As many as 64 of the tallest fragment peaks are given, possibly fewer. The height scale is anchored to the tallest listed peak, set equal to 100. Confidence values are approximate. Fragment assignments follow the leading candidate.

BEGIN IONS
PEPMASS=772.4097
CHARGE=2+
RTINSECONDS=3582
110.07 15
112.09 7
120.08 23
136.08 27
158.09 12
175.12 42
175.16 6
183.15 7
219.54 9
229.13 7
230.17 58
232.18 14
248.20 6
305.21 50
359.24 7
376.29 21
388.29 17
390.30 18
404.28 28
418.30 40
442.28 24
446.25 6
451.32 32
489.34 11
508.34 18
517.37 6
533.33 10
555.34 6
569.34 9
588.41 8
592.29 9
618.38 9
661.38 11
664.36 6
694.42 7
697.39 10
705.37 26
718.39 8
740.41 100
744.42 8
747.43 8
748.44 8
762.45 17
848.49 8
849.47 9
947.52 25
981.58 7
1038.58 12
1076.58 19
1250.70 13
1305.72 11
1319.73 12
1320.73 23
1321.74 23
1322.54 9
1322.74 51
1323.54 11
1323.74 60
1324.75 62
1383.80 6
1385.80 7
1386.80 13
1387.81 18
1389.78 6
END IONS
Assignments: 175.12 -> y1 | 359.24 -> y3 | 404.28 -> b1 | 533.33 -> b2 | 661.38 -> b4 | 158.09 -> y1-NH3 | 229.13 -> y2-NH3 | 442.28 -> y4-CH4SO | 718.39 -> y6-CH4SO | 744.42 -> b5-H2O | 376.29 -> a1 | 740.41 -> p-CH4SO 2+ | 112.09 -> imm(R-NH3) | 120.08 -> imm(F) | 305.21 -> tag ion
Top hit: [TMTpro]-VEGATFEM[Oxidation]LAR
Confidence in the match: 0.99
Other possibilities: nothing close
Mods: a TMTpro tag on the N-terminus and oxidation on M8
Monoisotopic mass: 1542.8037 Da
Precursor mass error: +0.8 ppm
Intensity explained: 30%
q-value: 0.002
Order taken from the database: G3-A4, T5-M8, L9-A10

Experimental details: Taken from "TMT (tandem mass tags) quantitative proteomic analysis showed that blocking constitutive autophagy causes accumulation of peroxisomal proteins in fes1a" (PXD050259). Sampled organism(s): Arabidopsis thaliana. Recorded for this sample: material: seedlings; medium: MS solid medium. Protease: trypsin. These are HCD spectra acquired on Q Exactive HF.